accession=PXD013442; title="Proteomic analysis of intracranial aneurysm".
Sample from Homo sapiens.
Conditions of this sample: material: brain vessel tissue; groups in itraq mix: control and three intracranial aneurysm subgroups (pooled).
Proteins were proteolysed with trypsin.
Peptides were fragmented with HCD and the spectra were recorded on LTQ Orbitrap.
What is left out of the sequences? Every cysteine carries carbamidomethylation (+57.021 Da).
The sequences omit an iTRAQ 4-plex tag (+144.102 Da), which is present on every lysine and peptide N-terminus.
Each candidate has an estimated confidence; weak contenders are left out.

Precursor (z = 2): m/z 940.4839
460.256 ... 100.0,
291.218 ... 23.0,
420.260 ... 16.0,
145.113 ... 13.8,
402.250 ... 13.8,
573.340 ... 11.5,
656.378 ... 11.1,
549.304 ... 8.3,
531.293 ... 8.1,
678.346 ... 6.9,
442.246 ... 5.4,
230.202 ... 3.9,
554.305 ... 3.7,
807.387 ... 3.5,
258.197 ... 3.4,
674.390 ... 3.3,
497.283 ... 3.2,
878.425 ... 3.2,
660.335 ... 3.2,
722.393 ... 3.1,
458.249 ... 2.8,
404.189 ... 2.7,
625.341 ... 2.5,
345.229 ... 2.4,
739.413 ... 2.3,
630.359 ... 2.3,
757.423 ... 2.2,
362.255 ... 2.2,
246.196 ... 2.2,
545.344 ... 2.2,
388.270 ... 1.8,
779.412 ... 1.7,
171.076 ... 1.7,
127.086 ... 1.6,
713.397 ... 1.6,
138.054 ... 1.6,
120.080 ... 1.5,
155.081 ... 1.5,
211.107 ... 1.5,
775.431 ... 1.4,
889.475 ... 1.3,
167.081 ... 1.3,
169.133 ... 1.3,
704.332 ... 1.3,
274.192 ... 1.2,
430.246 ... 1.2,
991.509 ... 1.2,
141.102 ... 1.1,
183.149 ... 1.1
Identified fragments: y_1 at 291.218, y_2 at 420.260, y_3 at 549.304, y_4 at 678.346, y_5 at 807.387, y_6 at 878.425, y_7 at 991.509, b_1 at 258.197, b_2 at 345.229, b_3 at 460.256, b_4 at 573.340, b_5 at 674.390, b_6 at 775.431, b_7 at 889.475, y_1-NH3 at 274.192, y_2-H2O at 402.250, y_3-H2O at 531.293, y_4-H2O at 660.335, b_3-H2O at 442.246, b_5-H2O at 656.378, b_6-H2O at 757.423, a_1 at 230.202, a_4 at 545.344
Putative IDs: {"ISDLTTNLAEEEEK": "confident"}
Modifications: only the fixed ones; Mass error: -7.1 ppm; Bond coverage: 13 of 13; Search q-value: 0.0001; Protein match: Myosin-11 (MYH11, P35749); Neutral mass: 1878.953 Da